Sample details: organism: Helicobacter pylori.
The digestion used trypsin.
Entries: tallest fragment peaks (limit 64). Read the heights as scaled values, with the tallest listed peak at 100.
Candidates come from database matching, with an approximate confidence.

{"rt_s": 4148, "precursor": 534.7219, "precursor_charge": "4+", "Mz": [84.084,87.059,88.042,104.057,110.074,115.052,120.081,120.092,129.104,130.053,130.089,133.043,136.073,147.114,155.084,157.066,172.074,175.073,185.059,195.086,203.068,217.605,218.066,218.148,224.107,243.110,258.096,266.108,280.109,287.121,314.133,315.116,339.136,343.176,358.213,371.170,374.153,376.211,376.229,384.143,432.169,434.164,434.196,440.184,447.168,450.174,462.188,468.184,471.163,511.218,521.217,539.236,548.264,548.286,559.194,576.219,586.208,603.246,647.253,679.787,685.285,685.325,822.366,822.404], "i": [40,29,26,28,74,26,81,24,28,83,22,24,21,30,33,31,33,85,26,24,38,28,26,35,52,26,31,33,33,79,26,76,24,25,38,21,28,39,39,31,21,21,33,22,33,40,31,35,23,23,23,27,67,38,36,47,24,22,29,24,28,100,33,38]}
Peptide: DSPGC[Carbamidomethyl]FNAGNMYHHGDGATK, 0.90
Modified residues: carbamidomethylation on C5 | Monoisotopic mass: 2134.8585 Da | Error: -0.0 ppm | Matched intensity: 28%
Fragment matches:
120.081: immonium F
130.089: y1-NH3
133.043: immonium C(cam)
136.073: immonium Y
147.114: y1
175.073: a2
203.068: b2
243.110: internal-NAG
339.136: b4-H2O
358.213: y4-H2O
432.169: internal-MYH
548.264: y6
576.219: internal-PGC[Carbamidomethyl]FN
679.787: y13(2+)
685.325: y7